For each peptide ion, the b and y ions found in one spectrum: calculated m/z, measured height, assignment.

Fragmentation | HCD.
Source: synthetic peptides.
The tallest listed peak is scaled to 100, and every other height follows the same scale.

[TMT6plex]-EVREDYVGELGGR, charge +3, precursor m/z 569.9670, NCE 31
402.246 17 y4
429.730 100 b5++
588.310 25 y6
589.306 8 b8++
653.827 25 b9++
675.344 17 y12++
687.378 8 y7
738.880 8 b11++
767.391 8 b12++
850.442 42 y8

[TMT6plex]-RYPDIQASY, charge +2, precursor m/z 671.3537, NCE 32
182.081 21 y1
269.113 26 y2
381.211 95 b4++
386.271 9 b1
437.753 10 b5++
501.782 100 b6++
537.301 41 b7++
549.335 4 b2
580.817 40 b8++
761.414 37 b4
874.498 14 b5
1002.557 27 b6
1073.594 13 b7

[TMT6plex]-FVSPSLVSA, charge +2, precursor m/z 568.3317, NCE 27
177.087 41 y2
276.155 9 y3
476.307 3 b2
563.339 10 b3
747.424 37 b5
860.508 100 b6
959.576 33 b7

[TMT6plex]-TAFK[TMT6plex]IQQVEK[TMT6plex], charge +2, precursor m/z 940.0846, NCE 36
331.218 24 b1
376.276 100 y1
402.255 25 b2
505.318 50 y2
549.323 19 b3
574.366 7 b6++
604.387 32 y3
638.395 23 b7++
665.927 14 y7++
687.929 8 b8++
732.445 33 y4
739.461 20 y8++
752.450 18 b9++
774.979 26 y9++
860.504 40 y5
906.581 72 b4
973.588 34 y6
1019.665 40 b5
1147.724 33 b6
1275.782 44 b7
1330.846 20 y7
1477.914 12 y8
1503.894 26 b9
1548.951 11 y9

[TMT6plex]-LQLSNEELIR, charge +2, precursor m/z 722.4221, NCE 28
175.119 91 y1
343.254 95 b1
401.287 71 y3
471.313 61 b2
530.330 79 y4
584.397 43 b3
671.429 15 b4
785.472 22 b5
860.447 52 y7
914.514 65 b6
973.531 32 y8
1043.557 100 b7
1101.590 83 y9
1156.641 52 b8
1269.725 44 b9

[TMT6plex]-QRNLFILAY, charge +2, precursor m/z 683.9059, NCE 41
182.081 25 y1
253.118 10 y2
358.229 4 b1
371.232 30 b4++
444.766 100 b5++
501.308 47 b6++
514.330 4 b2
557.850 18 b7++
593.369 3 b8++
628.373 6 b3
741.457 13 b4
888.525 42 b5
1001.609 17 b6
1114.693 3 b7

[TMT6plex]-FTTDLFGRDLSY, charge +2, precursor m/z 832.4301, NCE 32
182.081 4 y1
269.113 11 y2
377.239 28 b1
382.197 1 y3
478.286 12 b2
579.334 7 b3
584.322 20 b8++
641.835 69 b9++
653.325 2 y5
694.361 100 b4
698.377 17 b10++
710.347 10 y6
741.893 35 b11++
807.445 47 b5
857.415 12 y7
954.513 25 b6
970.499 88 y8
1011.535 9 b7
1085.526 9 y9
1186.574 15 y10
1282.663 1 b9
1287.622 37 y11

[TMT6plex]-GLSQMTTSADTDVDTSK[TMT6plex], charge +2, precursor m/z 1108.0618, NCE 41
287.192 83 b1
376.276 48 y1
400.276 57 b2
463.308 37 y2
487.308 60 b3
564.355 85 y3
615.366 100 b4
679.382 22 y4
746.407 34 b5
778.451 27 y5
847.455 19 b6
893.478 8 y6
948.502 14 b7
994.525 11 y7
1035.534 6 b8
1109.552 4 y8
1221.598 11 b10

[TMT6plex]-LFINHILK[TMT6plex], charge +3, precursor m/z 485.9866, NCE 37
343.254 12 b1
370.255 3 y4++
376.276 31 y1
427.758 16 b5++
484.300 1 b6++
489.360 100 y2
490.323 18 b2
602.444 27 y3
603.407 21 b3
717.450 72 b4
739.503 2 y4
854.509 6 b5

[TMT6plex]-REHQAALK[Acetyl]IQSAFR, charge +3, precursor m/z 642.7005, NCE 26
175.119 26 y1
390.719 27 b4++
426.238 31 b5++
461.756 46 b6++
480.257 15 y4
515.314 7 b2
518.298 37 b7++
603.351 100 b8++
608.315 45 y5
659.893 51 b9++
721.399 40 y6
723.923 26 b10++
767.439 10 b11++
802.957 23 b12++
876.491 25 b13++
891.505 29 y7
1004.589 14 y8
1075.626 15 y9